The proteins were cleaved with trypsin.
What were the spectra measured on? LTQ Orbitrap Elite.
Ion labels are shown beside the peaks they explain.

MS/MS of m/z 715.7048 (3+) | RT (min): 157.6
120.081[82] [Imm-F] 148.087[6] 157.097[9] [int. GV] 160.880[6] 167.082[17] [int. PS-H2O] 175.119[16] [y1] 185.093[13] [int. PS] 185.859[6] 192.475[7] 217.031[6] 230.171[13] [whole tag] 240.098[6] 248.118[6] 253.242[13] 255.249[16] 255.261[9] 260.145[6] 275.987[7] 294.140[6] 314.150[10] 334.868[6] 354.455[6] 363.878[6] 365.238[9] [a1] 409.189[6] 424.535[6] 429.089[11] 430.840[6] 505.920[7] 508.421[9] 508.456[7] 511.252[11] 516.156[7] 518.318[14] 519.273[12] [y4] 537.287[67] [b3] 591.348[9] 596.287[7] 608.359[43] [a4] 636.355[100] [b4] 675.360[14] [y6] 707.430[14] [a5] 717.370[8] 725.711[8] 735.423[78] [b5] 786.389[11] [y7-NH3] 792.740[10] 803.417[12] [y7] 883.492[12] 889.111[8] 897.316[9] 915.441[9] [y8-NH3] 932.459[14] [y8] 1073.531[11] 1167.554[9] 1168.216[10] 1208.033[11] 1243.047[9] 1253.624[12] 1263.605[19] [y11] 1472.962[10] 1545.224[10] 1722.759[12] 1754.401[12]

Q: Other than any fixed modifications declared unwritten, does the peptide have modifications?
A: Yes, it has a TMT 6/10/11-plex tag on the N-terminus and carbamidomethylation on C15.

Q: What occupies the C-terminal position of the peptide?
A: The residue is arginine (R).

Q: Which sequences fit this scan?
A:
1) (tmt)-YGSVVFPSFEQGVAC(cam)LR 99%